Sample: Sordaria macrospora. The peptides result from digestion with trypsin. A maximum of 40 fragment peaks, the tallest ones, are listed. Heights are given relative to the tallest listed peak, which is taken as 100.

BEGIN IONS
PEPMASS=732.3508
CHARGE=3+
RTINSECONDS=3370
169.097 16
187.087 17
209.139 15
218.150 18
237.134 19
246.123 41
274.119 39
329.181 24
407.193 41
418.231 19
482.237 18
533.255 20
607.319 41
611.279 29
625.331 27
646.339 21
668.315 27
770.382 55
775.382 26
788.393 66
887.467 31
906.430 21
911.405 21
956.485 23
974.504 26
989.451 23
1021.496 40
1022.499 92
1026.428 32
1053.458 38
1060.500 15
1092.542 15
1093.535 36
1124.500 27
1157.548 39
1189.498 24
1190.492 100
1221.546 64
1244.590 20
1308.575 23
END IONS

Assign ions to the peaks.
m/z 218.150: y2 +AK
m/z 418.231: y4 +AE
m/z 533.255: y5 +D
m/z 646.339: y6 +L
m/z 775.382: y7 +E
m/z 906.430: y8 +M
m/z 1053.458: y9 +M(+15.99)
m/z 1124.500: y10 +A
m/z 1221.546: y11 +P
m/z 611.279: y11++
m/z 1308.575: y12 +S
m/z 237.134: b2 +HV
m/z 625.331: b6
m/z 788.393: b7 +Y
m/z 887.467: b8 +V
m/z 974.504: b9 +S
m/z 989.451: b18++
m/z 329.181: y3-H2O
m/z 1060.500: y10-CH4SO
m/z 1157.548: y11-CH4SO
m/z 1244.590: y12-CH4SO
m/z 607.319: b6-H2O
m/z 770.382: b7-H2O
m/z 956.485: b9-H2O
m/z 209.139: a2
m/z 169.097: int(PA)

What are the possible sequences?
HVVTTSYVSPAM(+15.99)MELDAEAK
Conf.: 90%
Next best: HVVTTSYVSPAMM(+15.99)ELDAEAK 10%
Same sequence; the site is what is uncertain.

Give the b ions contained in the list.
b2, b6, b7, b8, b9 and b18.

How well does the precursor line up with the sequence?
Taking 732.3501 as the calculated m/z, the error equals +0.9 ppm.

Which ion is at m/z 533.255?
The peak at m/z 533.255 comes from y5, that is, the last 5 residues (DAEAK), charge 1+.